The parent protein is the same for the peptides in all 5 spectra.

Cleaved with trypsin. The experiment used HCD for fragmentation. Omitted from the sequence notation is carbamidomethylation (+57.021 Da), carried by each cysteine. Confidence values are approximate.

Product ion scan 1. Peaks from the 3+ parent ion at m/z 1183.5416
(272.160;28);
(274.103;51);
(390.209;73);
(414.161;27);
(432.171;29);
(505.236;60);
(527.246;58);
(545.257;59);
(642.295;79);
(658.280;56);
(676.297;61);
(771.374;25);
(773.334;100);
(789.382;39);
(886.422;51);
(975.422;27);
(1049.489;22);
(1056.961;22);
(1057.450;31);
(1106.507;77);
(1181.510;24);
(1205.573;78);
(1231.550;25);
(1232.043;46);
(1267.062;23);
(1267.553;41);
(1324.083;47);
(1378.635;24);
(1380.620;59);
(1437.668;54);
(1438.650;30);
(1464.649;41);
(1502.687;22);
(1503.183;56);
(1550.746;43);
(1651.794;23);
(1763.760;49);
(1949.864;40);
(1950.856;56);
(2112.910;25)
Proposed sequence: TGDTGLMILNATTFYGEGGGQSGDVGYIMHDTNR
Match confidence: confident, 99%
Peak identities:
390.209: y3
505.236: y4
642.295: y5
773.334: y6
886.422: y7
1049.489: y8
1106.507: y9
1205.573: y10
1464.649: y13
1763.760: y17
1949.864: y19
975.422: y19^2
2112.910: y20
1056.961: y20^2
1231.550: y23^2
1267.062: y24^2
1324.083: y25^2
1380.620: y26^2
1502.687: y28^2
274.103: b3
432.171: b5
545.257: b6
676.297: b7
789.382: b8
414.161: b5-H2O
527.246: b6-H2O
658.280: b7-H2O
771.374: b8-H2O
272.160: int TGL
1232.043: y23^2 13C
1267.553: y24^2 13C
1503.183: y28^2 13C
1950.856: y19 13C

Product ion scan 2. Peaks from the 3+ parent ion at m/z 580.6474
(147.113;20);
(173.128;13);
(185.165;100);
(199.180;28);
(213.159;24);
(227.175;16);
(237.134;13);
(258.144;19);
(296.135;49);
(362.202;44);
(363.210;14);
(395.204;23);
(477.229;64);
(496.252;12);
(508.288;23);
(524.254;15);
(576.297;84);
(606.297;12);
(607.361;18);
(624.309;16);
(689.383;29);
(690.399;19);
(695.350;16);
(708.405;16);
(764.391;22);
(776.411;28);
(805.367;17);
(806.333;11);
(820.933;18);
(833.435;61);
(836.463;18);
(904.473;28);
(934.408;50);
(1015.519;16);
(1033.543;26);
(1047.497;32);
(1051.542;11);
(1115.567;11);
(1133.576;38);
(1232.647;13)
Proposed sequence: VLGTHVTQAGSLVDSQK
Match confidence: confident, 99%
Peak identities:
147.113: y1
362.202: y3
477.229: y4
576.297: y5
689.383: y6
776.411: y7
833.435: y8
904.473: y9
1133.576: y11
1232.647: y12
764.391: y15^2
820.933: y16^2
213.159: b2
508.288: b5
607.361: b6
708.405: b7
836.463: b8
1051.542: b11
258.144: y2-NH3
1115.567: y11-H2O
690.399: b7-H2O
1033.543: b11-H2O
185.165: a2
237.134: int HV
296.135: int GTH
395.204: int GTHV

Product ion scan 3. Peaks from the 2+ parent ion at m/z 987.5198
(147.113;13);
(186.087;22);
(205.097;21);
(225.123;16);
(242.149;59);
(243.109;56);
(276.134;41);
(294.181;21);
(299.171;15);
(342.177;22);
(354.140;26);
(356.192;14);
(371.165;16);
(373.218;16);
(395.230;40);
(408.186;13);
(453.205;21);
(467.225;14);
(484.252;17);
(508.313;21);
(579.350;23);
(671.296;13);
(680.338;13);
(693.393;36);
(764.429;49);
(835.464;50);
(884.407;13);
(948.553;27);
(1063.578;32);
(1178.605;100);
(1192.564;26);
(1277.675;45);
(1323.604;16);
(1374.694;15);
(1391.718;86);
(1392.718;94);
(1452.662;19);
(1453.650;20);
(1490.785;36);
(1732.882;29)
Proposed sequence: LQGGQVNVDDLAANALTFK
Match confidence: confident, 99%
Peak identities:
147.113: y1
294.181: y2
395.230: y3
508.313: y4
579.350: y5
693.393: y6
764.429: y7
835.464: y8
948.553: y9
1063.578: y10
1178.605: y11
1277.675: y12
1391.718: y13
1490.785: y14
1732.882: y17
242.149: b2
299.171: b3
356.192: b4
484.252: b5
1374.694: y13-NH3
225.123: b2-NH3
467.225: b5-NH3
680.338: b7-NH3
186.087: int QG
243.109: int QGG
342.177: int QVN
371.165: int QGGQ
1392.718: y13 13C

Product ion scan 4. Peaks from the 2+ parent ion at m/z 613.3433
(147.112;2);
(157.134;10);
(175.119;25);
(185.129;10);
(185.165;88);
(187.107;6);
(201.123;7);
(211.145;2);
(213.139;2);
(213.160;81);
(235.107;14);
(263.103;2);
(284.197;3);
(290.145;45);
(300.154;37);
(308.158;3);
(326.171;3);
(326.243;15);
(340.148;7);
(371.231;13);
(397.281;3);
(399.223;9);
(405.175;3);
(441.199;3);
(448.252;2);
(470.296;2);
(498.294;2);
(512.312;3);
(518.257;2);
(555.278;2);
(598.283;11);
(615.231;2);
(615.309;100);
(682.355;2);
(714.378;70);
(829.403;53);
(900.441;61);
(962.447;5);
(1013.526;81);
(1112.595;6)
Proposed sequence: LVLADVPLDDR
Match confidence: confident, 99%
Peak identities:
175.119: y1
290.145: y2
405.175: y3
518.257: y4
615.309: y5
308.158: y5^2
714.378: y6
829.403: y7
900.441: y8
1013.526: y9
1112.595: y10
213.160: b2
326.243: b3
397.281: b4
512.312: b5
598.283: y5-NH3
185.165: a2
157.134: int LA-CO
185.129: int LA
211.145: int PL
284.197: int VLA
300.154: int LAD
326.171: int PLD
399.223: int VLAD
441.199: int PLDD

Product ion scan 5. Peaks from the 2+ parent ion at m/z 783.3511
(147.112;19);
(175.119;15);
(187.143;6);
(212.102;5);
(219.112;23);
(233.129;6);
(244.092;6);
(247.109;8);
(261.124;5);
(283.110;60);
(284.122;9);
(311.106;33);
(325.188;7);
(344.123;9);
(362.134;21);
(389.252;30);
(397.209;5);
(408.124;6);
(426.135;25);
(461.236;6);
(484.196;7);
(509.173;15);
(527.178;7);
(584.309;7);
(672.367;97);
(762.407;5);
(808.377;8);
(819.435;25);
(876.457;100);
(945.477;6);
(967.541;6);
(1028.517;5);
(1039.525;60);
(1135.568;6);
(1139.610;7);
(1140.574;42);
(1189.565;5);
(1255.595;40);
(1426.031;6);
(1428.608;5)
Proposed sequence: M(ox)YDTYGFPADLTR
Match confidence: confident, 99%
Peak identities:
175.119: y1
389.252: y3
672.367: y6
819.435: y7
876.457: y8
1039.525: y9
1140.574: y10
1255.595: y11
311.106: b2
426.135: b3
527.178: b4
247.109: b2-CH4SO
362.134: b3-CH4SO
408.124: b3-H2O
509.173: b4-H2O
283.110: a2
284.122: int PAD
397.209: int PADL

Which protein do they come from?
Alanine--tRNA ligase (alaS, P61698, Bdellovibrio bacteriovorus).

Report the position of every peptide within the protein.
MYDTYGFPADLTR (405-417), TGDTGLMILNATTFYGEGGGQSGDVGYIMHDTNR (502-535), VLGTHVTQAGSLVDSQK (594-610), LQGGQVNVDDLAANALTFK (780-798), LVLADVPLDDR (807-817).

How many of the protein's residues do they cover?
94 of 907 residues (10%).